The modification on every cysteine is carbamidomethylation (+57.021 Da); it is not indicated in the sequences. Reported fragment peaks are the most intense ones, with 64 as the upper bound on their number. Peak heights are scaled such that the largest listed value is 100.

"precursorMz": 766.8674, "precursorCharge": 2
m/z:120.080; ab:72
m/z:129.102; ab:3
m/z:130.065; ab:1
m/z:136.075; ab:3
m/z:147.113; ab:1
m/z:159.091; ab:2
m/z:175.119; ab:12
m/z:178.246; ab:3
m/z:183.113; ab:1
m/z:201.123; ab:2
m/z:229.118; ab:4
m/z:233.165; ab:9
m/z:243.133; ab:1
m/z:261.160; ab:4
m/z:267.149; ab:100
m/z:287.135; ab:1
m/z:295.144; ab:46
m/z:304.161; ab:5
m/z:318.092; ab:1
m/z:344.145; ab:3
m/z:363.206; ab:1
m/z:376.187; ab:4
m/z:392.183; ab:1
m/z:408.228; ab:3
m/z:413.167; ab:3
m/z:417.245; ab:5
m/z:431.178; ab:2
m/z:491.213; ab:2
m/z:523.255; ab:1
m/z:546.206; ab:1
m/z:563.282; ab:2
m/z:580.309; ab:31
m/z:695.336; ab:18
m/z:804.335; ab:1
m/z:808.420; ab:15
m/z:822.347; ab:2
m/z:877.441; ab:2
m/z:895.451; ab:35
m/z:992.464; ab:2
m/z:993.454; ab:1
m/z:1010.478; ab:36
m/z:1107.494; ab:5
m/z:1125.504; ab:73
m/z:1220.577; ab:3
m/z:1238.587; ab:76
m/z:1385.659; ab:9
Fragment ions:
| m/z | ion |
|---|---|
| 267.149 | a2+ |
| 1238.587 | y10+ |
| 1125.504 | y9+ |
| 120.080 | Imm-F |
| 295.144 | b2+ |
| 1010.478 | y8+ |
| 895.451 | y7+ |
| 580.309 | y4+ |
| 695.336 | y5+ |
| 808.420 | y6+ |
| 175.119 | y1+ |
| 1385.659 | y11+ |
| 233.165 | int FL-CO |
| 1107.494 | y9-H2O+ |
| 304.161 | y2+ |
| 417.245 | y3+ |
| 376.187 | int FLD |
| 261.160 | int FL |
| 229.118 | int LD |
| 136.075 | Imm-Y |
| 344.145 | int LDD |
| 1220.577 | y10-H2O+ |
| 408.228 | b3+ |
| 491.213 | int FLDD |
| 431.178 | int LDDS |
| 563.282 | y4-NH3+ |
| 992.464 | y8-H2O+ |
| 201.123 | int SL |
| 877.441 | y7-H2O+ |
| 318.092 | int DDS |
| 523.255 | b4+ |
| 993.454 | y8-NH3+ |
| 287.135 | y2-NH3+ |
| 183.113 | int SL-H2O |
| 392.183 | int LDY |
| 243.133 | int IE |
First choice: FFLDDSLDYIER (0.99)
Chemical formula: C71H101N15O23
Monoisotopic mass: 1531.7195 Da
Mass error: +0.5 ppm
Backbone bonds with an ion: 11 of 11
Protein's organism: Prevotella intermedia
Neutral mass: 1531.720 Da

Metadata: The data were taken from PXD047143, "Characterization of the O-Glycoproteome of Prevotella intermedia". The sample was taken from Prevotella intermedia ATCC 25611 = DSM 20706. Conditions of this sample: strain: ATCC 25611. Peptides were produced with trypsin as the protease. MS/MS acquired on Orbitrap Fusion Lumos.